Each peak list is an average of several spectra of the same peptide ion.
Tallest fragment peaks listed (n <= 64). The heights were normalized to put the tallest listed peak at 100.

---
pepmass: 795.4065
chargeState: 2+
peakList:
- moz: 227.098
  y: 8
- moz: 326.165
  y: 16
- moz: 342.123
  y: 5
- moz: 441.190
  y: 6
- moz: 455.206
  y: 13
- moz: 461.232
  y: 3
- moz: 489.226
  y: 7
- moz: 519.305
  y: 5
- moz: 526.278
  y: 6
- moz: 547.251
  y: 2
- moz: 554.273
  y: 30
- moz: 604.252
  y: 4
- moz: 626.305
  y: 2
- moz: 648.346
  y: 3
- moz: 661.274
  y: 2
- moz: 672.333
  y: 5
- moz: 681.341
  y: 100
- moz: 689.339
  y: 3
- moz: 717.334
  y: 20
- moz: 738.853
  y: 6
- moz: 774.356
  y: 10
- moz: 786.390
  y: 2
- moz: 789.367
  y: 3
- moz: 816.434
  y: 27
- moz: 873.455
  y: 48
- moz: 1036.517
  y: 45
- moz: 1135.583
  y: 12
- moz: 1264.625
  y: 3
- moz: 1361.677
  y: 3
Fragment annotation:
519.305  y5
648.346  y6
816.434  y8
873.455  y9
1036.517  y10
1135.583  y11
1264.625  y12
1361.677  y13
681.341  y13++
738.853  y14++
326.165  b3
455.206  b4
554.273  b5
717.334  b6
774.356  b7
672.333  y13-H2O++
526.278  a5
689.339  a6
786.390  precursor-H2O++
227.098  int(PE)
342.123  int(DPE)
441.190  int(DPEV)
489.226  int(PEVY)
Leading candidate: LDPEVYGPAESAITK
Confidence: 99%
Modified residues: none; Chemical formula: C71H112N16O25; Calculated monoisotopic mass: 1588.7985 Da; Backbone bonds with an ion: 9 of 14; Residues whose order the peaks leave open: P8-A9, S11-K15

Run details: Sample from Zea mays. Precursors were fragmented using CID.